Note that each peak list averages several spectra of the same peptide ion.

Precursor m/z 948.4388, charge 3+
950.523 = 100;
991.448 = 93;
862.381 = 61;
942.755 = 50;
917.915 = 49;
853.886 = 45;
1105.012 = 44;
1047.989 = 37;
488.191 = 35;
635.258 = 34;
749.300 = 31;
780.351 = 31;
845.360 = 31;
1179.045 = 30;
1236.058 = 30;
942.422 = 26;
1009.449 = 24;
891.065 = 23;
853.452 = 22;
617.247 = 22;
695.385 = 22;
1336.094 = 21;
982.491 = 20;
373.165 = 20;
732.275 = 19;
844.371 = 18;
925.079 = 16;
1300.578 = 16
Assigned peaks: 695.385 is y6, 853.452 is y8, 982.491 is y9, 780.351 is y14^2, 853.886 is y15^2, 917.915 is y16^2, 991.448 is y17^2, 1047.989 is y18^2, 1105.012 is y19^2, 1236.058 is y21^2, 1300.578 is y22^2, 1336.094 is y23^2, 891.065 is y23^3, 373.165 is b4, 488.191 is b5, 635.258 is b6, 749.300 is b7, 862.381 is b8, 1009.449 is b9, 617.247 is b6-H2O, 732.275 is b7-NH3, 844.371 is b8-H2O, 845.360 is b8-NH3, 942.422 is parent-H2O^3, 942.755 is parent-NH3^3
First choice: ATAEDFNLFQFNDGQYESAAQLHAR (prob. 99%)
Modified residues: none
Formula: C125H179N35O42
Matched intensity: 85%
Backbone bonds with an ion: 13 of 24

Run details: Sampled organism(s): Zea mays. Which fragmentation method? CID.